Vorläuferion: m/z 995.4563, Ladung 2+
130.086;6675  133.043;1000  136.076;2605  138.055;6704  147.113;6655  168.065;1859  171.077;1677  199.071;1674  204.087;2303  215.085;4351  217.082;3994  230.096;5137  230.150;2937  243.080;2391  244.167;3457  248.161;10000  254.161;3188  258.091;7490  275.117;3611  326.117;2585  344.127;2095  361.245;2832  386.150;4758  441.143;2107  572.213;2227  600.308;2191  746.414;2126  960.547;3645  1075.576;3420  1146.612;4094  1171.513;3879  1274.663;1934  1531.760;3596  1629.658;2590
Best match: C[+39.9949]VTDPC[+57.0215]QADTIRNDITK, leaning, 75%
Observed mass: 1988.898 Da
Labelled peaks: y1-17 = 130.09, imm. C(cam) = 133.04, y1 = 147.11, int TD-18 = 199.07, a2 = 215.09, int TD = 217.08, int PC[+57.0215]-28 = 230.10, y2-18 = 230.15, b2 = 243.08, y2 = 248.16, int PC[+57.0215] = 258.09, b3-18 = 326.12, b3 = 344.13, y3 = 361.25, int PC[+57.0215]Q = 386.15, b4-18 = 441.14, int PC[+57.0215]QAD = 572.21, y6 = 746.41, y8 = 960.55, y9 = 1075.58, y10 = 1146.61, y11 = 1274.66, y13 = 1531.76, b14 = 1629.66

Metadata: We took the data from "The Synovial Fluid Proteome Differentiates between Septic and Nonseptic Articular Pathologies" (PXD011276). Taxon: Equus caballus. Experimental condition: material: synovial fluid; health: osteochondrosis; extract: ProteoMiner low-abundance protein enrichment, on-bead tryptic digest. Cleavage enzyme: trypsin. Acquisition was done on Q Exactive.